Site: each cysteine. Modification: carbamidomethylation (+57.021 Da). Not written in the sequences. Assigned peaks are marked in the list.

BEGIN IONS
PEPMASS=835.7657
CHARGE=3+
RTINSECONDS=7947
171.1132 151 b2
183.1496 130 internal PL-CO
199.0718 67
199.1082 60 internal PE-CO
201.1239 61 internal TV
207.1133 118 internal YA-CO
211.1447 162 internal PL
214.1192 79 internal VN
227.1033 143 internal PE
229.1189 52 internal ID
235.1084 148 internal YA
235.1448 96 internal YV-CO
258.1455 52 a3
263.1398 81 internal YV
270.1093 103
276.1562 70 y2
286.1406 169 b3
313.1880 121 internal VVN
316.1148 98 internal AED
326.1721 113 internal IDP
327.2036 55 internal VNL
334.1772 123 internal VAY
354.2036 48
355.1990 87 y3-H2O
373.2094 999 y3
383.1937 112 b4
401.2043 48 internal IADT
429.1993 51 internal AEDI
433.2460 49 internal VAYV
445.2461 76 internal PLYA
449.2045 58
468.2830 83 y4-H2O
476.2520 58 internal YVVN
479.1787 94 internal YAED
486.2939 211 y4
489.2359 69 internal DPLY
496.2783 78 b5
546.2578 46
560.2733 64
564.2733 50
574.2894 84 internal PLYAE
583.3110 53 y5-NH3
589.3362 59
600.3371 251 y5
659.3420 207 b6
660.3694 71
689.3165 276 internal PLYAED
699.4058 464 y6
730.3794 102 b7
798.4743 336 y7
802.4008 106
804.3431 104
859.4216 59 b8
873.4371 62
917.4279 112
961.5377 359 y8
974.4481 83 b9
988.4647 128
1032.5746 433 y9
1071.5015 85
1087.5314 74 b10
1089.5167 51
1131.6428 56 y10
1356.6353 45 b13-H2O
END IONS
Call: GIDPLYAEDIADTVAYVVNLPEK (prob. 99%)
Molecular formula: C114H177N25O38
Precursor mass error: +2.6 ppm
Share of listed intensity explained: 85%
Backbone bonds with an ion: 18 of 22
Taxon: Fusobacterium nucleatum
Measured neutral mass: 2504.275 Da
Residues whose order the peaks leave open: G1-I2, A11-T13, E22-K23

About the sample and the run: Sample from Fusobacterium nucleatum subsp. nucleatum ATCC 23726. Sample details: strain: ATCC 23726; material: cells; genome: NZ_CP028109.1. The digesting enzyme was trypsin. Tandem mass spectra were obtained on Orbitrap Fusion by means of HCD fragmentation.